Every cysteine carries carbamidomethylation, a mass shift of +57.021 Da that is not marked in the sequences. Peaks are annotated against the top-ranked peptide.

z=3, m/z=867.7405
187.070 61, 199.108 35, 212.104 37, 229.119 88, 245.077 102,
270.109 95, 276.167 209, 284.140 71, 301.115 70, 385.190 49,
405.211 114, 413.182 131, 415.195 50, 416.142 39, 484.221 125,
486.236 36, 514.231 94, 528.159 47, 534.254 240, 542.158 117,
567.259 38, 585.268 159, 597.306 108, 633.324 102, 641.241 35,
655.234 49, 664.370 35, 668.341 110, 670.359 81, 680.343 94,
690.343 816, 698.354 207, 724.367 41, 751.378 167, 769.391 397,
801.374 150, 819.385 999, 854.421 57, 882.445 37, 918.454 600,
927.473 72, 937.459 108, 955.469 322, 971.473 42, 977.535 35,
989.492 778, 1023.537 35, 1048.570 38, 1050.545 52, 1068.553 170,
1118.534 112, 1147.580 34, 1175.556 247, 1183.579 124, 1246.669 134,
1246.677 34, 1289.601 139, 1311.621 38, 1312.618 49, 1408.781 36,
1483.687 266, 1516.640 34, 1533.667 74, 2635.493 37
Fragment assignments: 187.070 = int. GE | 199.108 = b2 | 229.119 = int. LD | 245.077 = int. DE | 276.167 = y2 | 284.140 = int. PW | 301.115 = int. ENG | 385.190 = b3 | 405.211 = y3 | 413.182 = int. PWE | 415.195 = int. WLD | 416.142 = int. DENG | 484.221 = int. PWEA | 486.236 = a4 | 514.231 = b4 | 534.254 = y4 | 567.259 = b5-H2O | 585.268 = b5 | 597.306 = int. PWEAL | 633.324 = y5 | 668.341 = int. PWEALA | 670.359 = a6 | 680.343 = b6-H2O | 690.343 = y6 | 698.354 = b6 | 751.378 = b7-H2O | 769.391 = b7 | 801.374 = y7-H2O | 819.385 = y7 | 918.454 = y8 | 927.473 = a8 | 937.459 = b8-H2O | 955.469 = b8 | 971.473 = y9-H2O | 989.492 = y9 | 1050.545 = b9-H2O | 1068.553 = b9 | 1118.534 = y10 | 1175.556 = y11 | 1183.579 = b10 | 1289.601 = y12 | 1312.618 = b11 | 1483.687 = b13 | 1516.640 = y14-NH3 | 1533.667 = y14
Sequence: TPWEALAWLDENGEAVEGVEETR
Reliability: 99%
Bonds covered: 20 of 22; Protein match: DUF885 domain-containing protein (SRIMR7_37235, A0ABY3ZEA7); Location: 284-306

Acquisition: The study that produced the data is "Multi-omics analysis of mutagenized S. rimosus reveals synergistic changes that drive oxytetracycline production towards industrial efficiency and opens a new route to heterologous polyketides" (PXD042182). The analysed material came from Streptomyces rimosus subsp. rimosus. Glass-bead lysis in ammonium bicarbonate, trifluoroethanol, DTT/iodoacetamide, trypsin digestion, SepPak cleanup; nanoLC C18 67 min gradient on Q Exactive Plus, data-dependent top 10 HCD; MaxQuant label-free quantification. Experimental condition: material: cells. The proteins underwent trypsin digestion. Charge deconvolution was applied to those fragments whose charge was readable.